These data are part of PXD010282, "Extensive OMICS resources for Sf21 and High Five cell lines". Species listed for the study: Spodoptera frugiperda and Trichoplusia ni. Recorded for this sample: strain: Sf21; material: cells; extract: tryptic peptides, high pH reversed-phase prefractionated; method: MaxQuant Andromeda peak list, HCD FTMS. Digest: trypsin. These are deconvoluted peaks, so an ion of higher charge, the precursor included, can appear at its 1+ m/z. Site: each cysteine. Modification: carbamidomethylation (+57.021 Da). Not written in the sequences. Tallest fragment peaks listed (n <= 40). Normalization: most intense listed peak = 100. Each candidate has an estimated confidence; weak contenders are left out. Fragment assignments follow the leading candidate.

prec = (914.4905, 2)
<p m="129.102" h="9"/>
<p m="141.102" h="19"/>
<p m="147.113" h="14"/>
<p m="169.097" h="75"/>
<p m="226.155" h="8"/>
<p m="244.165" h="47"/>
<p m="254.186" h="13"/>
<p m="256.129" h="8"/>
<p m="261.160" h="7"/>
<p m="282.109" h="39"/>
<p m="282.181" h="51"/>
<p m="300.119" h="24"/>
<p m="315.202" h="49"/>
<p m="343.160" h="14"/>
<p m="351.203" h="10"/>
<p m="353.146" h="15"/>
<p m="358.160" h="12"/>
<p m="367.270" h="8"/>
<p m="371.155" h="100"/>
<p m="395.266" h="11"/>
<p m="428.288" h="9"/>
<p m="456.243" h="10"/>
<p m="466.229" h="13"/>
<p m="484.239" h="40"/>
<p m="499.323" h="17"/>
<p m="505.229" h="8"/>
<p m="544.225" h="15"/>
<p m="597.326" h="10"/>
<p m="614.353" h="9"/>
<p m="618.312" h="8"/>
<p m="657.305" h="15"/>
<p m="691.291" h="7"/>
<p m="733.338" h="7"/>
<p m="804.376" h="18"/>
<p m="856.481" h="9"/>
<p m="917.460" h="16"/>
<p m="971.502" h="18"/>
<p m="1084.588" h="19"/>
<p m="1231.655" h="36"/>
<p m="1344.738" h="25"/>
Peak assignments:
mz,ion
129.102,y1-H2O
141.102,PA-CO internal
147.113,y1
169.097,PA internal
226.155,y2-H2O
244.165,y2
256.129,SPA internal
261.160,IF internal
282.109,b3-H2O
282.181,PAI internal
300.119,b3
315.202,y3
343.160,a4
353.146,b4-H2O
358.160,IDE internal
371.155,b4
395.266,PAII internal
428.288,y4
456.243,a5
466.229,b5-H2O
484.239,b5
499.323,y5
505.229,FIDE internal
597.326,b6
614.353,y6
856.481,y8
971.502,y9
1084.588,y10
1231.655,y11
1344.738,y12
ID: N[Deamidated]SPAIIFIDELDAIAPK (0.99)
Mods: deamidation on N1
Formula: C84H134N18O27
Calculated monoisotopic mass: 1826.9666 Da
Cleavages seen: 13 of 16
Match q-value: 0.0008
Neutral mass: 1826.966 Da